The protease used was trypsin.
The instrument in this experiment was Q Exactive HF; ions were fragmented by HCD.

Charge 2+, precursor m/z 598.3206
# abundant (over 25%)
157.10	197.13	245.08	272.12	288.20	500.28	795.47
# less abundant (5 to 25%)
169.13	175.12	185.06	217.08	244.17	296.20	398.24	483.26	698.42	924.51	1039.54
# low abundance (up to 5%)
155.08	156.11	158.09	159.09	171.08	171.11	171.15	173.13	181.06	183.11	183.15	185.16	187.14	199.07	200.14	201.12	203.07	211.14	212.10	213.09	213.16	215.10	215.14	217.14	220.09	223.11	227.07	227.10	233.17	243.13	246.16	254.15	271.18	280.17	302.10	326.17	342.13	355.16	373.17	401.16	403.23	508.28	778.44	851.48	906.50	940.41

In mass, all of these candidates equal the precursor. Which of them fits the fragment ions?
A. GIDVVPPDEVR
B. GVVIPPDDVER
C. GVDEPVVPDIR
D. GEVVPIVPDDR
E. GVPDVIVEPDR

Chosen: C (GVDEPVVPDIR).

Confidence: 99%
Peak identities: b2 at 157.10, y1-NH3 at 158.09, int PV-CO at 169.13, y1 at 175.12, int PV at 197.13, int PD at 213.09, int VD at 215.10, int DE-CO at 217.08, int DE-H2O at 227.07, int EP at 227.10, int DE at 245.08, y2-NH3 at 271.18, b3 at 272.12, y2 at 288.20, int PVV at 296.20, int EPV at 326.17, int DEP at 342.13, a4 at 373.17, y7^2 at 398.24, b4 at 401.16, y3 at 403.23, y4-NH3 at 483.26, y4 at 500.28, int PVVPD at 508.28, y6 at 698.42, y7-NH3 at 778.44, y7 at 795.47, y8-H2O at 906.50, y8 at 924.51, y9 at 1039.54